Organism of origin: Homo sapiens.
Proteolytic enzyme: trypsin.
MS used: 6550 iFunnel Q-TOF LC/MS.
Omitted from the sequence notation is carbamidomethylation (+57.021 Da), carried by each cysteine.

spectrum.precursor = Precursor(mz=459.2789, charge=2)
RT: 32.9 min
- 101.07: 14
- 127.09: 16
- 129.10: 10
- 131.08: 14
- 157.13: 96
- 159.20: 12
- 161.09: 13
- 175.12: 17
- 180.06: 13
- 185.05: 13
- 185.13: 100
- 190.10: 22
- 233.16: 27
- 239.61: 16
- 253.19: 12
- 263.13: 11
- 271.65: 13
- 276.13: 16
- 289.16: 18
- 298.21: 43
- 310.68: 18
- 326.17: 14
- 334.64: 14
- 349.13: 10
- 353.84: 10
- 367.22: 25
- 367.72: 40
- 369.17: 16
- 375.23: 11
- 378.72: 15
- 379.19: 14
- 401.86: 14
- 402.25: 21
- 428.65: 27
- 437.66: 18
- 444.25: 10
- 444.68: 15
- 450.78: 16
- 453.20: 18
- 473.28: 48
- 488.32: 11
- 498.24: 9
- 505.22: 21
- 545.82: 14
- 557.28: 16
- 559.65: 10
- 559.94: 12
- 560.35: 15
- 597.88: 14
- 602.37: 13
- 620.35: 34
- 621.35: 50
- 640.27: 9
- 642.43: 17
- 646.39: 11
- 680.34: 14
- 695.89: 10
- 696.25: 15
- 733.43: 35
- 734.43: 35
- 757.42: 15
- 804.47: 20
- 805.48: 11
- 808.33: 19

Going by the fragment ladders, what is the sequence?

For the precursor at m/z 459.2789 in charge state 2+, the neutral mass is 916.543 Da.

y ladder from the C-terminus, baseline water + proton = 19.018:
y1 175.12: +156.10 = R
y2 289.16: +114.04 = N
y3 402.25: +113.09 = L/I
y4 473.28: +71.03 = A
y5 620.35: +147.07 = F
y6 733.43: +113.08 = L/I
y7 804.47: +71.04 = A
How far from the last y ion to MH+? 113.08 = L/I

The b ions, taken from the N-terminus, build up from a proton (1.007):
b2 185.13: +184.12 = a gap that could be A + L/I
b3 298.21: +113.08 = L/I

Result: LALFALNR, 916.549 Da (calculated). Telling L from I takes more than these masses.

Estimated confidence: 90%
Interpreted peaks:
a2 157.13
y1 175.12
b2 185.13
y2 289.16
b3 298.21
y5²⁺ 310.68
y6²⁺ 367.22
y3 402.25
y4 473.28
y5 620.35
y6 733.43
y7 804.47